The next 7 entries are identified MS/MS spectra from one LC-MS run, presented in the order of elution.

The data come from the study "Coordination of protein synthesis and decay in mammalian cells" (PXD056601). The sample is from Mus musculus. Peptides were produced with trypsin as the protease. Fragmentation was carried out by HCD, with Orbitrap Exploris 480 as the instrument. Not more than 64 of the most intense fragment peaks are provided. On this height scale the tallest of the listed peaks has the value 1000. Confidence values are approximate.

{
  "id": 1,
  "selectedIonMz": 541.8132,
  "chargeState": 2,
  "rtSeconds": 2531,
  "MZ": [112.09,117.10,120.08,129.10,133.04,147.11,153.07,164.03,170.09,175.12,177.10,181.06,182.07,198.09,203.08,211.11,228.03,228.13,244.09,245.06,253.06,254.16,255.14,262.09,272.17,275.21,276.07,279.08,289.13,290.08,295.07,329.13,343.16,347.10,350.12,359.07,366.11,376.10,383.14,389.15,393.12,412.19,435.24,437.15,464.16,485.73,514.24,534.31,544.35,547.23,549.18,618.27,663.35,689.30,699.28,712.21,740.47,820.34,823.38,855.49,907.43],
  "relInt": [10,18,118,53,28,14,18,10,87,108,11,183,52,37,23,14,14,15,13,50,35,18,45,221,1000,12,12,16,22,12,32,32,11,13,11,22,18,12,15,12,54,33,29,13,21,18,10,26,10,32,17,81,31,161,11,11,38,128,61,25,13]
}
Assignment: VQDPVTAKPK
Confidence: good
Calculated monoisotopic mass: 1081.6132 Da
Explained intensity: 5%
Taxon: Mus musculus
What each peak is:
- y1-H2O, 129.10
- y1, 147.11
- b2-NH3, 211.11
- b2, 228.13
- b3, 343.16
- y5, 544.35
- y7, 740.47
- y8, 855.49
Further peaks fit a co-eluting peptide: NM(ox)MAAC(cam)DPR [z=2] - y1 175.12, b2 262.09, y2 272.17, b3 393.12, b4 464.16, y4 547.23, y5 618.27, y6 689.30, y7 820.34

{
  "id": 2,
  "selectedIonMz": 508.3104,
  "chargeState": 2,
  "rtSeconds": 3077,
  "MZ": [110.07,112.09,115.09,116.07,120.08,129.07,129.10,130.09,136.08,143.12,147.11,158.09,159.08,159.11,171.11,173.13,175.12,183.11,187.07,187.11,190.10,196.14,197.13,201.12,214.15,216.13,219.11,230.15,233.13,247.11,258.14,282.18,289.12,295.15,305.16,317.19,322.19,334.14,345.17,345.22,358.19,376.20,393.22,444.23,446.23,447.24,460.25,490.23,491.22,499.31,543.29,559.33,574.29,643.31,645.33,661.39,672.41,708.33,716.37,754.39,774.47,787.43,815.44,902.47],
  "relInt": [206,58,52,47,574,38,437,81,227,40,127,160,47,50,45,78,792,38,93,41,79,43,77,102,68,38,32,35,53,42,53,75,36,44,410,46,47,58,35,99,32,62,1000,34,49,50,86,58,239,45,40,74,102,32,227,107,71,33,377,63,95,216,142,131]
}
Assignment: QIIGEISKK
Confidence: good
Calculated monoisotopic mass: 1014.6073 Da
Explained intensity: 12%
What each peak is:
- y1-H2O, 129.10
- y1-NH3, 130.09
- y1, 147.11
- a2, 214.15
- y6-H2O 2+, 322.19
- prec-H2O 2+, 499.31
- y6, 661.39
- y7, 774.47
Further peaks fit a co-eluting peptide: LSVAAQEAAR [z=2] - y1 175.12, b2 201.12, y3 317.19, y4 446.23, y5 574.29, y6 645.33, y7 716.37, y8 815.44, y9 902.47

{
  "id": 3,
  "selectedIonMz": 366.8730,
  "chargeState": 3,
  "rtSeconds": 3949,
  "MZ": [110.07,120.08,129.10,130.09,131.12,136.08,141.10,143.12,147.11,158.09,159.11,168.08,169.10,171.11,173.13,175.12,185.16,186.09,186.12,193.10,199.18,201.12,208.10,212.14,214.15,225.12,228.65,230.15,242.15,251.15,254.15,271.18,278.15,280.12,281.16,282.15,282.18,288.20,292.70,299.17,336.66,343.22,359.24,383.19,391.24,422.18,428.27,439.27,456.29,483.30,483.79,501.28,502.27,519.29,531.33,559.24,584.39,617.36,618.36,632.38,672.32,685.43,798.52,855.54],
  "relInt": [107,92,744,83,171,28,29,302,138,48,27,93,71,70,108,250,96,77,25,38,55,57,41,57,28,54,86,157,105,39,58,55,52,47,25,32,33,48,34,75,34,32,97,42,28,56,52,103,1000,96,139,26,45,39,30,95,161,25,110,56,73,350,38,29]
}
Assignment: LISIIHSC(cam)R
Confidence: good
Calculated monoisotopic mass: 1097.6015 Da
Explained intensity: 13%
Taxon: Mus musculus
What each peak is:
- immonium H, 110.07
- y1-NH3, 158.09
- y2 2+, 168.08
- y1, 175.12
- a2, 199.18
- y4 2+, 280.12
- y5 2+, 336.66
- y3, 422.18
- y4, 559.24
- y5, 672.32

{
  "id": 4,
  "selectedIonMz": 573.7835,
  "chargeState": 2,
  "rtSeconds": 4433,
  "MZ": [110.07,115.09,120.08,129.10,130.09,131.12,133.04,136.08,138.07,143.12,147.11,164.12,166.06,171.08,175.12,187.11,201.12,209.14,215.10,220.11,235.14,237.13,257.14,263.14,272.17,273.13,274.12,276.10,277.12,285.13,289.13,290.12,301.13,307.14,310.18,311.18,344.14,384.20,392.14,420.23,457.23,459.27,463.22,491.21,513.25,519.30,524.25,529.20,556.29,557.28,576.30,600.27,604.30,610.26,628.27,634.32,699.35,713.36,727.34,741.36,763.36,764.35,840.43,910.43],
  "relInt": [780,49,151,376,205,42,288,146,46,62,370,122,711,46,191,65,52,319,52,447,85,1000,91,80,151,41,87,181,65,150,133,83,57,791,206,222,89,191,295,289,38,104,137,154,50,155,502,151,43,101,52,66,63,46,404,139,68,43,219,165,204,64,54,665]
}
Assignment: VHFEDVLC(cam)K
Confidence: firm
Calculated monoisotopic mass: 1145.5539 Da
Explained intensity: 69%
Taxon: Mus musculus
What each peak is:
- immonium H, 110.07
- immonium F, 120.08
- y1-H2O, 129.10
- y1-NH3, 130.09
- immonium C(cam), 133.04
- y1, 147.11
- internal-DV-CO, 187.11
- a2, 209.14
- internal-DV, 215.10
- b2, 237.13
- internal-LC(cam), 274.12
- internal-FE, 277.12
- internal-HF, 285.13
- y2-H2O, 289.13
- y2-NH3, 290.12
- y2, 307.14
- internal-EDV, 344.14
- b3, 384.20
- internal-FED, 392.14
- y3, 420.23
- internal-EDVL, 457.23
- internal-FEDV, 491.21
- y4, 519.30
- y8 2+, 524.25
- internal-HFED, 529.20
- a5, 600.27
- b5-H2O, 610.26
- b5, 628.27
- y5, 634.32
- a6, 699.35
- b6, 727.34
- y6, 763.36
- b7, 840.43
- y7, 910.43

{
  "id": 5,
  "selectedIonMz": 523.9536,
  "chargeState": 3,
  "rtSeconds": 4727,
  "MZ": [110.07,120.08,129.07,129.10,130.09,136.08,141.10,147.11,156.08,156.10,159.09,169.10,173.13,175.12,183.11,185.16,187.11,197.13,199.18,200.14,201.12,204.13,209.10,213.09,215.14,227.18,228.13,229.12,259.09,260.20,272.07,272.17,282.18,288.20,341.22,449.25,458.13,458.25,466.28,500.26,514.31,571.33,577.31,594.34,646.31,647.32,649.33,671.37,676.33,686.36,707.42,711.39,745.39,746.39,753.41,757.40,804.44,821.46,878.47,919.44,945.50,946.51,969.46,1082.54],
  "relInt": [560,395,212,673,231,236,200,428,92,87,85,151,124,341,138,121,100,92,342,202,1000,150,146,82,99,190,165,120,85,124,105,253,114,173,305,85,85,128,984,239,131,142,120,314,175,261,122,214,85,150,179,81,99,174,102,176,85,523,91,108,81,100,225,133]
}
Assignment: DIIRQPSEEEIIK
Confidence: good
Calculated monoisotopic mass: 1568.8410 Da
Explained intensity: 23%
Taxon: Mus musculus
What each peak is:
- y1-H2O, 129.10
- y1-NH3, 130.09
- y1, 147.11
- a2, 201.12
- b2, 229.12
- y2, 260.20
- b11-NH3 2+, 647.32
- y11 2+, 671.37
Further peaks fit a co-eluting peptide: LLNIQPPPR [z=2] - y1 175.12, b2 227.18, y2 272.17, b3 341.22, y4 466.28, y5 594.34, y6 707.42, y7 821.46

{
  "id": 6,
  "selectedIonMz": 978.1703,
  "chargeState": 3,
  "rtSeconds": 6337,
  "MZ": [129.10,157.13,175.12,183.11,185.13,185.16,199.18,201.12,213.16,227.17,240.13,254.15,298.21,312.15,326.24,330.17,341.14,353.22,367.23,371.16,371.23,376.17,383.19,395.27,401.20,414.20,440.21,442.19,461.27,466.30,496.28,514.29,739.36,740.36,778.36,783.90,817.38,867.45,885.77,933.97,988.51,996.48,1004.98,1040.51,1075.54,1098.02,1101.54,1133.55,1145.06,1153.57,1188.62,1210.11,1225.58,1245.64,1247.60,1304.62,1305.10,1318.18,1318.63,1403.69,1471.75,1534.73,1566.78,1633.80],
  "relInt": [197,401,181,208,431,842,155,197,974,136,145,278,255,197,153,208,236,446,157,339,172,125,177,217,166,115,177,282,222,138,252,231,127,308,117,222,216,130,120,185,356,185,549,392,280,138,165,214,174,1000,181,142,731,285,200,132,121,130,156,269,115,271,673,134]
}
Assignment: AILSELPNEVSNVPSHGISPISNSSEVR
Confidence: good
Calculated monoisotopic mass: 2931.4938 Da
Explained intensity: 38%
Taxon: Mus musculus
What each peak is:
- a2, 157.13
- y1, 175.12
- b2, 185.13
- b3, 298.21
- internal-LSE-H2O, 312.15
- internal-LSE, 330.17
- internal-PNE, 341.14
- b4-H2O, 367.23
- internal-PNEV, 440.21
- b5-H2O, 496.28
- b5, 514.29
- y7, 778.36
- y15 2+, 783.90
- y18 2+, 933.97
- y9, 988.51
- y10, 1075.54
- y22-NH3 2+, 1145.06
- y22 2+, 1153.57
- y11, 1188.62
- y23 2+, 1210.11
- y12, 1245.64
- y15, 1566.78
Further peaks fit a co-eluting peptide: VIISAPSADAPMFVMGVNHEKYDNSLK [z=3] - b2 213.16, b3 326.24, y4 461.27, y6 739.36, y7 867.45, y10 1247.60, y12 1403.69, y13 1534.73, y14 1633.80

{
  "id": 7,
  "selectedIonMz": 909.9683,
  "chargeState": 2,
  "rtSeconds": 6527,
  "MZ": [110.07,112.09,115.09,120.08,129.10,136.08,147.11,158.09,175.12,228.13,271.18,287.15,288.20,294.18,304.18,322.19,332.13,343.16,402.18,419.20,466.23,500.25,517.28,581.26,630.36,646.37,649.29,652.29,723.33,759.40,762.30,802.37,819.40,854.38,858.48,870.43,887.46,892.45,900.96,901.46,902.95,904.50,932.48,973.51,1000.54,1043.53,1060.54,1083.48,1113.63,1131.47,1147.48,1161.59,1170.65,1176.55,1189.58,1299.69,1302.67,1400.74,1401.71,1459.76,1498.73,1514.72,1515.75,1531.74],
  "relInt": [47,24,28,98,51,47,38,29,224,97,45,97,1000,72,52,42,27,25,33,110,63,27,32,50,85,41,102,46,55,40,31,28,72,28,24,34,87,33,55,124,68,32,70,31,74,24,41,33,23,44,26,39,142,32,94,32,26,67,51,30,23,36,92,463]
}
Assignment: FRDTEGLIQEINDLR
Confidence: firm
Calculated monoisotopic mass: 1817.9272 Da
Explained intensity: 75%
Taxon: Mus musculus
What each peak is:
- immonium R-NH3, 112.09
- immonium F, 120.08
- y1-NH3, 158.09
- y1, 175.12
- y2-NH3, 271.18
- b2-NH3, 287.15
- y2, 288.20
- b2, 304.18
- internal-IND, 343.16
- b3-NH3, 402.18
- b3, 419.20
- y4-NH3, 500.25
- y4, 517.28
- y5, 630.36
- b5, 649.29
- y6, 759.40
- b7-NH3, 802.37
- b7, 819.40
- y7-NH3, 870.43
- y7, 887.46
- prec-H2O 2+, 900.96
- prec-NH3 2+, 901.46
- b8, 932.48
- y8, 1000.54
- b9, 1060.54
- y9, 1113.63
- a10, 1161.59
- y10, 1170.65
- b10, 1189.58
- y11, 1299.69
- b11, 1302.67
- y12, 1400.74
- y13-NH3, 1498.73
- b13-NH3, 1514.72
- y13, 1515.75
- b13, 1531.74
Further peaks fit a co-eluting peptide: LNM(ox)EAINYMAADGDFK [z=2] - y1 147.11, b2 228.13, y2 294.18, y4 466.23, y5 581.26, y6 652.29, y7 723.33, y8 854.38, y10 1131.47